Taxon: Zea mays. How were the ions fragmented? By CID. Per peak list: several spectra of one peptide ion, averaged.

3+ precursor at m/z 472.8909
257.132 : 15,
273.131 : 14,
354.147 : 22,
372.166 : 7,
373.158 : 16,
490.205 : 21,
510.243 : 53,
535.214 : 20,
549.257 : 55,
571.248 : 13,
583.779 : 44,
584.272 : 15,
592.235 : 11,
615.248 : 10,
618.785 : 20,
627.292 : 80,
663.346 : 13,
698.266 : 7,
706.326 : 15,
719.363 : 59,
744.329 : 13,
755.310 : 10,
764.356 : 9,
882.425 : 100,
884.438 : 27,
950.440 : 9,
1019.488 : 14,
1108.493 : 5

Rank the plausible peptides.
YSFHYGLSWEK (0.99)

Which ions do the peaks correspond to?
354.147 = int SFH-H2O; 372.166 = int SFH; 510.243 = y8++; 535.214 = b4; 549.257 = y4; 571.248 = b9++; 583.779 = y9++; 584.272 = y9++ M+1; 618.785 = y10-NH3++; 627.292 = y10++; 698.266 = b5; 719.363 = y6; 755.310 = b6; 882.425 = y7; 1019.488 = y8

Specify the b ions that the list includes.
b4, b5, b6 and b9.

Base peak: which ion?
m/z 882.425 = y7; the last 7 residues (YGLSWEK), charge 1+.